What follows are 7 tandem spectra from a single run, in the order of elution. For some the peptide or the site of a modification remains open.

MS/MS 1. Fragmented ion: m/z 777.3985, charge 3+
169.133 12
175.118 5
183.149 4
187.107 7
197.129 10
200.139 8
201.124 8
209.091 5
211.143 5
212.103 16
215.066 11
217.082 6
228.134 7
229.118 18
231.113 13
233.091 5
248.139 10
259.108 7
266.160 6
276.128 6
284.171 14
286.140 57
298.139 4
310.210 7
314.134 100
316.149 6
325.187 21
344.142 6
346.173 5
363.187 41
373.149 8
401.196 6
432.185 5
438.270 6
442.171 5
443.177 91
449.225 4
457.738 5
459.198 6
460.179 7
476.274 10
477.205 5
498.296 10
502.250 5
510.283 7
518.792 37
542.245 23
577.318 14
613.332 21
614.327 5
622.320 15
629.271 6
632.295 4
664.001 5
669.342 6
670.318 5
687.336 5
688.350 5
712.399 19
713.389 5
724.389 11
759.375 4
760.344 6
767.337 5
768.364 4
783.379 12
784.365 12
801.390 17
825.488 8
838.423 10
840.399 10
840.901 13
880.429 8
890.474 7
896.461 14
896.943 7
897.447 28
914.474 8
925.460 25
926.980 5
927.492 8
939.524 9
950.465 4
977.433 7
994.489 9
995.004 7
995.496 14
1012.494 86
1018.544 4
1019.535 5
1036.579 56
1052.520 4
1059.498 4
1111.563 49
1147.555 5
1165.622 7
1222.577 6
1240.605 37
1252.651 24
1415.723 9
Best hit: QFNSPLNLYSEPNLVDTIHK picked at isotope +1
Confidence: high, 99%
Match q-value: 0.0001
Protein's organism: Psylliodes chrysocephalus
Ion assignments: a2 248.139, b2-NH3 259.108, y2-H2O 266.160, y2 284.171, int VDT-H2O 298.139, int SEP 314.134, int VDT 316.149, int PLN 325.187, b3-NH3 373.149, int PLNL 438.270, b4-H2O 459.198, b4-NH3 460.179, b4 477.205, y9-NH3 2+ 510.283, y9 2+ 518.792, y5 613.332, b6-H2O 669.342, b6-NH3 670.318, y6 712.399, b7-H2O 783.379, b7-NH3 784.365, b7 801.390, y7 825.488, b8-H2O 896.461, b8-NH3 897.447, b8 914.474, y8 939.524, y9 1036.579, y10 1165.622, y11 1252.651, y12 1415.723

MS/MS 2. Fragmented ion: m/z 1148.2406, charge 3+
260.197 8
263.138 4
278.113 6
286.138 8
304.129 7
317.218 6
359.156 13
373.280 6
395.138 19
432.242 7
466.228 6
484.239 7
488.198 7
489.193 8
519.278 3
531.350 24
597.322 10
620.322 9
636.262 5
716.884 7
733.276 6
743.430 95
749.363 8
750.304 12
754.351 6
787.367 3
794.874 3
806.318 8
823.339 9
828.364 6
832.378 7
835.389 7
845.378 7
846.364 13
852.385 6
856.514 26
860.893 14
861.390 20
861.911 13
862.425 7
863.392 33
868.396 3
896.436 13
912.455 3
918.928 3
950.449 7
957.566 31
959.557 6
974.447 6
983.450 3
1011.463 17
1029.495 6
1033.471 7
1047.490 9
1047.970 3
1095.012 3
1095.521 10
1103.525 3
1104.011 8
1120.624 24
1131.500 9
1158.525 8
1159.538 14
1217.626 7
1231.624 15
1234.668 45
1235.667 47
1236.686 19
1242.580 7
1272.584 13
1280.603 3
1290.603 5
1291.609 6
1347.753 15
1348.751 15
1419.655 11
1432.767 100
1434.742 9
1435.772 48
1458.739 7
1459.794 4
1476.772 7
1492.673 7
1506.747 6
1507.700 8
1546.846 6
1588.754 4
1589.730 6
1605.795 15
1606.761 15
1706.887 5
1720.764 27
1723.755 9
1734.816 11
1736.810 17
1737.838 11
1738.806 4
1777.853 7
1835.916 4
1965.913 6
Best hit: AC(cam)YLSNNPIKEESVETEQINYTLPDGTIIK picked at isotope +3
Confidence: low, 50%
Alternatives: AC(cam)YLSNNPIKEESVETEQ(deam)INYTLPDGTIIK picked at isotope +2 (low, 45%); AC(cam)YLSNNPIKEESVETEQIN(deam)YTLPDGTIIK picked at isotope +2 (very low, 5%)
Protein's organism: Psylliodes chrysocephalus
Ion assignments, assuming the first: y2 260.197, int TEQ 359.156, y3 373.280, b3 395.138, int PDGTI 484.239, int ETEQ 488.198, y5 531.350, int PIKEE 597.322, y7 743.430, b14-NH3 2+ 794.874, b7-NH3 806.318, b7 823.339, y8 856.514, y9 957.566, b9 1033.471, b19-NH3 2+ 1095.012, b19-NH3 2+ isotope 1095.521, b19 2+ 1103.525, y10 1120.624, y11 1234.668, y11 isotope 1235.667, y12 1347.753, y12 isotope 1348.751, b12 1419.655

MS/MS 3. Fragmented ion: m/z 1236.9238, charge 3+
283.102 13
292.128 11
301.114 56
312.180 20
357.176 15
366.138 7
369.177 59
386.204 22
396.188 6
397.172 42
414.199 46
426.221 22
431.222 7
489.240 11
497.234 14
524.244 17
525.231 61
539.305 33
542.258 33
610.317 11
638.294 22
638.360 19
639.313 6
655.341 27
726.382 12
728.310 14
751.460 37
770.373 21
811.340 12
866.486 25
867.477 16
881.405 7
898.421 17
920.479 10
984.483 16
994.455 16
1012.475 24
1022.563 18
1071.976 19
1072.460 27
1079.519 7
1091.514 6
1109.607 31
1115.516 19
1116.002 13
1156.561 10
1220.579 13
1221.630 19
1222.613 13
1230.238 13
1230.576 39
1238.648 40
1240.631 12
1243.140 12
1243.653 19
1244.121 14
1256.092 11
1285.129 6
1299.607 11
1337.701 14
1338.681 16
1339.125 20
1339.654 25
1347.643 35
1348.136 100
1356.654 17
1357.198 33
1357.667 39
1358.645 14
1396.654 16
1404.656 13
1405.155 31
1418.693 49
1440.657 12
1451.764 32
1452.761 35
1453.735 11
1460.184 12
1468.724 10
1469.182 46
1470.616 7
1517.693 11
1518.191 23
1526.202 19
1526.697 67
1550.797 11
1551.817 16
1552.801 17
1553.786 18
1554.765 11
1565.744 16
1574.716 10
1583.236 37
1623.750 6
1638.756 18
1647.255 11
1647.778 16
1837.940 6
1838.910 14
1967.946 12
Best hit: QGDIQIDGANPSAEEVDEGTEVN(deam)VESGVDIVLNHR picked at isotope +2
Confidence: fairly high, 90%
Protein's organism: Psylliodes chrysocephalus
Ion assignments: b3-H2O 283.102, b3 301.114, y2 312.180, int DIQ 357.176, a4 386.204, b4-H2O 396.188, b4-NH3 397.172, b4 414.199, y3 426.221, b5-H2O 524.244, b5-NH3 525.231, y4 539.305, b5 542.258, b6 655.341, y6 751.460, b7 770.373, y7 866.486, b9-NH3 881.405, b9 898.421, y18 2+ 984.483, b10-H2O 994.455, b10 1012.475, y9 1022.563, y20 2+ 1091.514, y10 1109.607, y22 2+ 1220.579, y11-NH3 1221.630, p-H2O 3+ 1230.238, p-NH3 3+ 1230.576, y11 1238.648, y23 2+ 1256.092, y24 2+ 1299.607, y12 1337.701, y25-H2O 2+ 1339.125, y25 2+ 1348.136, b14 1396.654, y26 2+ 1405.155, y27 2+ 1440.657, y13 1452.761, y28-H2O 2+ 1460.184, y28 2+ 1469.182, y29-H2O 2+ 1517.693, y29-NH3 2+ 1518.191, y29 2+ 1526.697, y14 1551.817, y30-NH3 2+ 1574.716, y30 2+ 1583.236, y31-NH3 2+ 1638.756, y31 2+ 1647.255, y17 1838.910, y18 1967.946

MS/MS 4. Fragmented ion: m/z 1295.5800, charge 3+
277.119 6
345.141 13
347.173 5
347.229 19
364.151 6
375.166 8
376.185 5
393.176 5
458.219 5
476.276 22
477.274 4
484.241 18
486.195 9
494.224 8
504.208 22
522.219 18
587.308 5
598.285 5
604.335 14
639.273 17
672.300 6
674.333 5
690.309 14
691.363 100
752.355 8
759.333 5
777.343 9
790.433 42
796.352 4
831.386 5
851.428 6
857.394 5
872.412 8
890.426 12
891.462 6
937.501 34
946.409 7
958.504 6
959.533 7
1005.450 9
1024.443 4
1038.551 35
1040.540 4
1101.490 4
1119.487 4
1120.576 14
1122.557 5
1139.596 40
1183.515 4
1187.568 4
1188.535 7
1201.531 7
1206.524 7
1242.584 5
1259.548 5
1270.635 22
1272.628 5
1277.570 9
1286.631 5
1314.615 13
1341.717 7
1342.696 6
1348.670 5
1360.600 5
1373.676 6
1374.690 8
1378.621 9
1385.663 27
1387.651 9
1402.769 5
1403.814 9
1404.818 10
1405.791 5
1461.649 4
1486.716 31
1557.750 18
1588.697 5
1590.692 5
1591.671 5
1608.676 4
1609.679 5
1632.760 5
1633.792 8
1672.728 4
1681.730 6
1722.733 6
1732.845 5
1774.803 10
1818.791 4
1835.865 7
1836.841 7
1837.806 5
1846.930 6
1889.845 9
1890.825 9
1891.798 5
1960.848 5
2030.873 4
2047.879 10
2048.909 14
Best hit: GTSFEPASLDGGSATTENISADGC(cam)ATDMTTFVSQELSK picked at isotope +2
Confidence: high, 98%
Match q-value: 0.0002
Protein's organism: Psylliodes chrysocephalus
Ion assignments: int FE 277.119, int TEN 345.141, y3 347.229, int SFE 364.151, b4-H2O 375.166, b4 393.176, y4 476.276, int PASLD 484.241, a5 494.224, b5-H2O 504.208, b5 522.219, y5-NH3 587.308, y5 604.335, b7-H2O 672.300, y6-NH3 674.333, b7 690.309, y6 691.363, b8-H2O 759.333, b8 777.343, y7 790.433, b9-H2O 872.412, b9 890.426, y8 937.501, b10 1005.450, y19 2+ 1024.443, y9 1038.551, b12-H2O 1101.490, b12 1119.487, y10-NH3 1122.557, y10 1139.596, b13-H2O 1188.535, b13 1206.524, b14-H2O 1259.548, y11 1270.635, b14 1277.570, b15-H2O 1360.600, b15 1378.621, y12 1385.663, b16-H2O 1461.649, y13 1486.716, y14 1557.750, y31-NH3 2+ 1588.697, b17-H2O 1590.692, b17 1608.676, b17 isotope 1609.679, y32 2+ 1632.760, y33-NH3 2+ 1672.728, b18 1722.733, y16 1774.803, b19-NH3 1818.791, b19 1835.865, y17 1889.845, y18 1960.848, y19-NH3 2030.873, y19 2047.879

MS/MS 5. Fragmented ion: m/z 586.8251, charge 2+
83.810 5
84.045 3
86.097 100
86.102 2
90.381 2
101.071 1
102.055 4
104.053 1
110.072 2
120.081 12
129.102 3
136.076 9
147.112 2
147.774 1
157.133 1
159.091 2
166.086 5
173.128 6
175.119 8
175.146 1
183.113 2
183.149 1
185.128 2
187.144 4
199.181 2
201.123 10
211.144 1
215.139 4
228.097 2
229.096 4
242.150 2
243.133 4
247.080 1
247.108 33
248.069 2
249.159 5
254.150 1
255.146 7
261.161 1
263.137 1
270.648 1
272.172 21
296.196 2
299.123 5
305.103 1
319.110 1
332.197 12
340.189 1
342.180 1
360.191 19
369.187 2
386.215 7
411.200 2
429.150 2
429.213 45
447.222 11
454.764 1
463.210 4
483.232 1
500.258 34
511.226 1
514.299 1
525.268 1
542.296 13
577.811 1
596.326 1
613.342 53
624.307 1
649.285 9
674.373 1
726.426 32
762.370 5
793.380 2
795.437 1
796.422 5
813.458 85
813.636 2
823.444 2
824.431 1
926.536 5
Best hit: (fo)-FALSLLNNPR
Confidence: fairly high, 90%
Mass error: +0.6 ppm
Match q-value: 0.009
Protein's organism: Psylliodes chrysocephalus
Ion assignments: immonium L/I 86.097, immonium F 120.081, int AL-CO 157.133, int LS-CO 173.128, y1 175.119, int LS-H2O 183.113, int AL 185.128, int LS 201.123, b2-H2O 229.096, b2 247.108, y2-NH3 255.146, y2 272.172, a3 332.197, b3-H2O 342.180, b3 360.191, y3-NH3 369.187, y3 386.215, b4-H2O 429.213, b4 447.222, y4-NH3 483.232, y4 500.258, b5-H2O 542.296, y5 613.342, y6 726.426, y7 813.458, y8 926.536

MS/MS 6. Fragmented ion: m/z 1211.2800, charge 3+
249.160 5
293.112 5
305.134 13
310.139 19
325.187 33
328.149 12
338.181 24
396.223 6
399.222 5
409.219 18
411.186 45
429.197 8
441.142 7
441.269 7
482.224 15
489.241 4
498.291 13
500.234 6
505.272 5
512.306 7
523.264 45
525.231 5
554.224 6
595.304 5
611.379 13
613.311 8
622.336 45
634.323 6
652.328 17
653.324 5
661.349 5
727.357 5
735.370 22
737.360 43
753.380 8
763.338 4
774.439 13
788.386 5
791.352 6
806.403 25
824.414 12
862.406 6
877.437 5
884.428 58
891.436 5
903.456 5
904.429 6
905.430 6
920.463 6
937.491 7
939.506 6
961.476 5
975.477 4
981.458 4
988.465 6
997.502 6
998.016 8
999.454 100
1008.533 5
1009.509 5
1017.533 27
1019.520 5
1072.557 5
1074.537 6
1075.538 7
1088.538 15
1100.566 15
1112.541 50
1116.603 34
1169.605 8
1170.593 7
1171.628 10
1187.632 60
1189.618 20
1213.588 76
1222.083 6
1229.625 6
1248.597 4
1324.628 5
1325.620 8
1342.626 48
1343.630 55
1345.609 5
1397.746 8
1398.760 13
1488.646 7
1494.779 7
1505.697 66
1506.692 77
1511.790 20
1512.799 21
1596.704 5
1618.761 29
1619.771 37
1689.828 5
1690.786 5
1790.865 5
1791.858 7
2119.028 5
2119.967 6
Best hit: ILVDGLYNEVAPLNPTETALYETIDFDVNAYR picked at isotope +3
Confidence: medium, 65%
Alternatives: ILVDGLYNEVAPLN(deam)PTETALYETIDFDVNAYR picked at isotope +2 (very low, 35%)
Protein's organism: Psylliodes chrysocephalus
Ion assignments, assuming the first: int YE 293.112, int PTE-H2O 310.139, int PLN 325.187, int PTE 328.149, y2 338.181, int APLN 396.223, y3 409.219, int PTET 429.197, b4 441.269, b5 498.291, y8 2+ 500.234, y4 523.264, b6 611.379, y5 622.336, int PLNPTE 652.328, y6 737.360, b7 774.439, y7 884.428, y8-H2O 981.458, y8 999.454, b9 1017.533, y9 1112.541, b10 1116.603, b11-H2O 1169.605, b11-NH3 1170.593, b11 1187.632, y10 1213.588, y22-NH3 2+ 1248.597, y11-H2O 1324.628, y11-NH3 1325.620, y11 1342.626, y11 isotope 1343.630, b13 1397.746, b13 isotope 1398.760, y12-NH3 1488.646, b14-NH3 1494.779, y12 1505.697, y12 isotope 1506.692, b14 1511.790, b14 isotope 1512.799, y13 1618.761, y13 isotope 1619.771, y14 1689.828, y15 1790.865, y15 isotope 1791.858

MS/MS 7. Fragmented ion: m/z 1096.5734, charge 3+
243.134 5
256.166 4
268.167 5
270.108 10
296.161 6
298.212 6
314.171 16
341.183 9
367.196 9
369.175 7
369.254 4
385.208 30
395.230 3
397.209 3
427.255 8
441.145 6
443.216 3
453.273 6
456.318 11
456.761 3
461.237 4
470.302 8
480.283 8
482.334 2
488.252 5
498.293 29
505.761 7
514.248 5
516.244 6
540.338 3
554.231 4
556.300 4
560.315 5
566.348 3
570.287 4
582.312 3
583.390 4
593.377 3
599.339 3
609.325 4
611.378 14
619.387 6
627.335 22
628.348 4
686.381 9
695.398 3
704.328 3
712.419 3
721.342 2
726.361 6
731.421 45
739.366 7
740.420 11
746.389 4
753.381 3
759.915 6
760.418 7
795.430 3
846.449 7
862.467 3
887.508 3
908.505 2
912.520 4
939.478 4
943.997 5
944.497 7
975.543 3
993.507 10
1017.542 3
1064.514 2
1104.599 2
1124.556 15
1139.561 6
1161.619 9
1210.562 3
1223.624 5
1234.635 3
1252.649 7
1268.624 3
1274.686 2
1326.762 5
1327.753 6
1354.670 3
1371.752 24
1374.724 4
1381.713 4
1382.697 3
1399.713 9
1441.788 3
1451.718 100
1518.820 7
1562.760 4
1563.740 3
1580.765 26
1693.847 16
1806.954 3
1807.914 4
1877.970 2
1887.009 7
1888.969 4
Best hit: QTDPPTVSIAELFPDGVFPIGEIQDYPLVK picked at isotope +2
Confidence: fairly high, 90%
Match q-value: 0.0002
Protein's organism: Psylliodes chrysocephalus
Ion assignments: y4 456.318, y5 619.387, y12 2+ 686.381, b7 739.366, y13 2+ 759.915, y13 2+ isotope 760.418, y7 862.467, b9 939.478, y17 2+ 943.997, y17 2+ isotope 944.497, y8 975.543, y18 2+ 1017.542, y9 1104.599, b11 1139.561, y10 1161.619, b12-H2O 1234.635, b12 1252.649, y11 1274.686, y12 1371.752, b13-H2O 1381.713, b13-NH3 1382.697, b13 1399.713, y13 1518.820, y17 1887.009

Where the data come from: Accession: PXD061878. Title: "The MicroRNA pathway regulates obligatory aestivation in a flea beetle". Sampled organism(s): Psylliodes chrysocephalus. The sample: material: whole body, adult females (pool of 4). Proteins were cut into peptides with trypsin. Fragmentation was carried out by HCD, with Q Exactive as the instrument.